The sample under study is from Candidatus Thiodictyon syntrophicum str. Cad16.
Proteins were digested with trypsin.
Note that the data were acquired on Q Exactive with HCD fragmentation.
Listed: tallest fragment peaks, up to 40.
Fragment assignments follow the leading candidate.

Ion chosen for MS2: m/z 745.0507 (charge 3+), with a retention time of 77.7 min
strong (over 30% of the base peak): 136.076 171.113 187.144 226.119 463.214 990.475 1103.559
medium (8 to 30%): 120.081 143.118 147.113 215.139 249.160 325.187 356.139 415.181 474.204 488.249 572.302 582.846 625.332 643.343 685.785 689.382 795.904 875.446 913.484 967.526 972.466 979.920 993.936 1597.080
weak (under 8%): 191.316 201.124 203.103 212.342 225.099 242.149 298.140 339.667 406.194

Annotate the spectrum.
147.11 y1+ +K | 406.19 y4+ +GSD | 463.21 y5+ +G | 689.38 y7+ +LI | 875.45 y9+ +GE | 990.48 y10+ +N(+0.98) | 1103.56 y11+ +I | 795.90 y15++ | 171.11 b2+ +AV | 242.15 b3+ +A | 643.34 b8+ | 967.53 b11+ +PQV | 972.47 y10-H2O+ | 625.33 b8-H2O+ | 143.12 a2+ | 226.12 internal PQ | 325.19 internal VPQ | 415.18 internal IN(+0.98)GE | 488.25 internal PQVY | 136.08 immonium Y

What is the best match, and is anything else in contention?
- AVAGASSVPQVYIN(+0.98)GELIGGSDK (firm)

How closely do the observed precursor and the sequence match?
The m/z calculates to 745.0497, so the error is +1.3 ppm.

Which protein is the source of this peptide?
Glutathione peroxidase (THSYN_16975, A0A2K8UAA4), residues 214 to 236.